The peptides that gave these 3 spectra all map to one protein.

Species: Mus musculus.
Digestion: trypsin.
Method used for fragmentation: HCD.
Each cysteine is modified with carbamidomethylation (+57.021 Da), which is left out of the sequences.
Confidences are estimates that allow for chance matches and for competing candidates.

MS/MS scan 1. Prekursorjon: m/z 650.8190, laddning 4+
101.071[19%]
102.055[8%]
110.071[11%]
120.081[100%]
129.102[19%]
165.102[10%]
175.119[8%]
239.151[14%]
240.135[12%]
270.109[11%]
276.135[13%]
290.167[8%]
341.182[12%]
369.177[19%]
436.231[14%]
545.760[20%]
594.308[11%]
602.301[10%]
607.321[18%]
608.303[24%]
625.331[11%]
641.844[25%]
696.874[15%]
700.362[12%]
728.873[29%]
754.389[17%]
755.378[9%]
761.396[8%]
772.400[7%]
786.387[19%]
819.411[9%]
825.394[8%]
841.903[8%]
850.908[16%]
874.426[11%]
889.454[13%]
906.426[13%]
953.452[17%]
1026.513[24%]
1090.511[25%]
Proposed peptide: QKPDGVFQEDGPVIHQEM(ox)IGGFR
Conf.: 99%
Fragment ions: 175.119 [y1+], 436.231 [y4+], 825.394 [y7+], 953.452 [y8+], 1090.511 [y9+], 545.760 [y9++], 602.301 [y10++], 700.362 [y12++], 728.873 [y13++], 786.387 [y14++], 850.908 [y15++], 625.331 [b6+], 772.400 [b7+], 761.396 [y7-CH4SO+], 889.454 [y8-CH4SO+], 1026.513 [y9-CH4SO+], 696.874 [y13-CH4SO++], 841.903 [y15-H2O++], 906.426 [y16-NH3++], 239.151 [b2-H2O+], 240.135 [b2-NH3+], 120.081 [b2-H2O++], 607.321 [b6-H2O+], 608.303 [b6-NH3+], 754.389 [b7-H2O+], 755.378 [b7-NH3+], 101.071 [a1+], 270.109 [PDG internal], 276.135 [FQ internal], 341.182 [KPD internal], 369.177 [PDGV internal], 102.055 [imm E], 110.071 [imm H]

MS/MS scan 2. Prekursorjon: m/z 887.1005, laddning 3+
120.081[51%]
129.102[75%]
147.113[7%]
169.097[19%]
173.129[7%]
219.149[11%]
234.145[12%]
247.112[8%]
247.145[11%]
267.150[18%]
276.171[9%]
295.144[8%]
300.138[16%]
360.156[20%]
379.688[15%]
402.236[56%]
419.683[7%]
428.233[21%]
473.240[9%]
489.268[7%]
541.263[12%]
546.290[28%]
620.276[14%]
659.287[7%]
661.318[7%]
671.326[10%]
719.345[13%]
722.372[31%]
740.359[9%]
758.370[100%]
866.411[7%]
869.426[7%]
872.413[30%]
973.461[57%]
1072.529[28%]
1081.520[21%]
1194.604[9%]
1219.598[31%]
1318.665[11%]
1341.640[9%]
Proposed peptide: FFKPAMPFDLM(ox)VFVTNPDGSPASK
Conf.: 99%
Fragment ions: 147.113 [y1+], 234.145 [y2+], 402.236 [y4+], 489.268 [y5+], 546.290 [y6+], 661.318 [y7+], 758.370 [y8+], 379.688 [y8++], 872.413 [y9+], 973.461 [y10+], 1072.529 [y11+], 1219.598 [y12+], 1318.665 [y13+], 295.144 [b2+], 722.372 [b6+], 1081.520 [b9+], 541.263 [b9++], 1194.604 [b10+], 1341.640 [b11+], 671.326 [b11++], 129.102 [y1-H2O+], 740.359 [y8-H2O+], 267.150 [a2+], 169.097 [PA internal], 219.149 [VF-CO internal], 247.112 [M(ox)V internal], 247.145 [VF internal], 276.171 [FK internal], 300.138 [PAM internal], 360.156 [PFD internal], 428.233 [KPAM internal], 473.240 [PFDL internal], 620.276 [PFDLM(ox) internal], 659.287 [PAMPFD internal], 719.345 [PFDLM(ox)V internal], 120.081 [imm F]

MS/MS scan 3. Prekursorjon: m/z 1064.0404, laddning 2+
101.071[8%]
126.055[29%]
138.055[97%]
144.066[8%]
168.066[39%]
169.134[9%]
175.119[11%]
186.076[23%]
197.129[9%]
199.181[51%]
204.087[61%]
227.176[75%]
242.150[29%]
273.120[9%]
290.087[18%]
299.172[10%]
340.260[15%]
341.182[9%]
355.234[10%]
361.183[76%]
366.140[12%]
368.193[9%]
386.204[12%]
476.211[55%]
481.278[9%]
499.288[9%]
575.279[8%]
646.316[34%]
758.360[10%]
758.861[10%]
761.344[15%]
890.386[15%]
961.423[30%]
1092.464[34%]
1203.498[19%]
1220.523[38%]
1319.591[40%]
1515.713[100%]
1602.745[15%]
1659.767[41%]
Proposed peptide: IILQGSPVVQMAEDAVDGER
Conf.: 99%
Fragment ions: 175.119 [y1+], 361.183 [y3+], 476.211 [y4+], 575.279 [y5+], 646.316 [y6+], 761.344 [y7+], 890.386 [y8+], 961.423 [y9+], 1092.464 [y10+], 1220.523 [y11+], 1319.591 [y12+], 1515.713 [y14+], 758.360 [y14++], 1602.745 [y15+], 1659.767 [y16+], 227.176 [b2+], 340.260 [b3+], 1203.498 [y11-NH3+], 199.181 [a2+], 169.134 [PV-CO internal], 197.129 [PV internal], 242.150 [LQ internal], 273.120 [QGS internal], 299.172 [LQG internal], 341.182 [GSPV internal], 355.234 [ILQ internal], 386.204 [LQGS internal], 101.071 [imm Q], 758.861 [y14++ isotope]

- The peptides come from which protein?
  Complement C3 (C3, P01027).